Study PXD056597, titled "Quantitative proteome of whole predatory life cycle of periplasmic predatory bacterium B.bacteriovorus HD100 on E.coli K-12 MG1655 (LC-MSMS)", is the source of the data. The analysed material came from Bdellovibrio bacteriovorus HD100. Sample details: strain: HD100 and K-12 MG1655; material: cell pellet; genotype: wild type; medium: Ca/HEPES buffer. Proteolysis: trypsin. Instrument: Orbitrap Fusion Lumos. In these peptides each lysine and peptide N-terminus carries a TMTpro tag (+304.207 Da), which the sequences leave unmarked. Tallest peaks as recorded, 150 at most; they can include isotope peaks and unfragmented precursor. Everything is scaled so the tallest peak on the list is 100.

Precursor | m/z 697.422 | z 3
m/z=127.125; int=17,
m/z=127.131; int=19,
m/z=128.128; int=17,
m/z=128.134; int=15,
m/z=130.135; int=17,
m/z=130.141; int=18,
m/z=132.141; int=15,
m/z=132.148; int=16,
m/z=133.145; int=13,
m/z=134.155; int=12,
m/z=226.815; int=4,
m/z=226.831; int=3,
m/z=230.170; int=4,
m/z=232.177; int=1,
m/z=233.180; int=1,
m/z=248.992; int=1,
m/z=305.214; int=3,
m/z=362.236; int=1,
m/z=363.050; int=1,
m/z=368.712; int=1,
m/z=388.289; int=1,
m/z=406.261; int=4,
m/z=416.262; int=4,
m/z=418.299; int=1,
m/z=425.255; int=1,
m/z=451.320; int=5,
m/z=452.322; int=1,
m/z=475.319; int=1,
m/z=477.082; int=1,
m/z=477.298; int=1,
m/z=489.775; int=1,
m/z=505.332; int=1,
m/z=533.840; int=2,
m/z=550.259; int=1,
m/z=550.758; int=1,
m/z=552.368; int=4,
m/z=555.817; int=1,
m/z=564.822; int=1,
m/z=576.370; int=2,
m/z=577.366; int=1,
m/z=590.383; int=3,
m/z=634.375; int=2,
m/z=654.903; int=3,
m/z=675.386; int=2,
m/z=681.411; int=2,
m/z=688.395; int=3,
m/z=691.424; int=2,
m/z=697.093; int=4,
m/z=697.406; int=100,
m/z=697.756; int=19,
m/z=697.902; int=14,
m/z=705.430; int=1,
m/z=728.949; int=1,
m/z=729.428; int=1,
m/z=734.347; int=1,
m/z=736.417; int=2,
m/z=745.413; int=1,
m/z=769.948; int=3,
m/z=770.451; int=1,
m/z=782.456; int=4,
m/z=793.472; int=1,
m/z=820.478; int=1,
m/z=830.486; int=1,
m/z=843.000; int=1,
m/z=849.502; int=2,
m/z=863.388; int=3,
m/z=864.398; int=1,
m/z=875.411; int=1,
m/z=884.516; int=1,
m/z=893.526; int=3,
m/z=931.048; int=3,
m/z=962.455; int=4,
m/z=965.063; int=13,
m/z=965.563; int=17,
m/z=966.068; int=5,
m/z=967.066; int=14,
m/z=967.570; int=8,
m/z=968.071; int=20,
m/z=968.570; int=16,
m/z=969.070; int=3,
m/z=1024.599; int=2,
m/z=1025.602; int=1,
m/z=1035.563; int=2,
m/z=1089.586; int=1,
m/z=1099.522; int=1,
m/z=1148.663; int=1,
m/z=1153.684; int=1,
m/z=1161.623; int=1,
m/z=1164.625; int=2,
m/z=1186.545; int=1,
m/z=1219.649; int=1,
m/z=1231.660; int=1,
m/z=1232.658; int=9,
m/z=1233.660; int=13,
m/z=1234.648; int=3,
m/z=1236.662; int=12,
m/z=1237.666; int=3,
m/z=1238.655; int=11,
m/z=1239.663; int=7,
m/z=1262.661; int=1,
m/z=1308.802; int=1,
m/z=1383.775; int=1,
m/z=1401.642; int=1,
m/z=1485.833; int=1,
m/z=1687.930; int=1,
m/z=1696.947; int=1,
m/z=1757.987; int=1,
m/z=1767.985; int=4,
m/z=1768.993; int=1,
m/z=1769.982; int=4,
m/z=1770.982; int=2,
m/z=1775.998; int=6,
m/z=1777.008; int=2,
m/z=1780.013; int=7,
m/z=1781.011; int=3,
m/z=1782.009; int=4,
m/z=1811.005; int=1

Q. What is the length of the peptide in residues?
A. Number of residues: 10.

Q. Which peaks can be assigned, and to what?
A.
reporter ion: 127.131
reporter ion: 130.141
reporter ion: 130.135
reporter ion: 128.128
reporter ion: 127.125
reporter ion: 132.148
reporter ion: 132.141
reporter ion: 128.134
reporter ion: 133.145
reporter ion: 134.155
y1: 451.320
y4: 782.456
b1: 406.261
y2: 552.368
b6²⁺: 654.903
intact tag: 305.214
b8²⁺: 769.948
b5²⁺: 590.383
b4²⁺: 533.840
y3: 681.411
prec-H2O³⁺: 691.424
b3: 634.375
y6: 1024.599
y9²⁺: 843.000
b9²⁺: 820.478
b2: 505.332
y7²⁺: 728.949
y8²⁺: 793.472
b7²⁺: 705.430
b8²⁺ 13C: 770.451
y6 13C: 1025.602
b6: 1308.802
y1 13C: 452.322

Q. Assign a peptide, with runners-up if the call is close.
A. TVEKLETETK
Chance of being right: 99%
Probably mixed in: TASTALEGIAR [z=2] - y4 416.262, b2 477.298, y7 729.428, b5 736.417, b6 849.502, b8 1035.563